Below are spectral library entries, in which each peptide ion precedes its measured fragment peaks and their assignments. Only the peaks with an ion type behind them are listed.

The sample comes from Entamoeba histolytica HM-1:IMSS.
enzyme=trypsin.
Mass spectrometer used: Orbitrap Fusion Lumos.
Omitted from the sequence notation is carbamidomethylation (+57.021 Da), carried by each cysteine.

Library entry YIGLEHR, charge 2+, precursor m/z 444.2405
(102.0549;8) imm(E),
(110.0712;8) imm(H),
(136.0756;93) imm(Y),
(158.0926;5) y1-NH3+,
(175.1190;20) y1+,
(249.1598;55) a2+,
(277.1554;5) b2+,
(306.1660;4) y5++,
(312.1780;16) y2+,
(334.1762;3) b3+,
(362.7084;4) y6++,
(441.2203;7) y3+,
(554.3048;5) y4+,
(594.2969;4) y5-NH3+,
(611.3255;100) y5+,
(724.4088;14) y6+
Confidence in the match: confident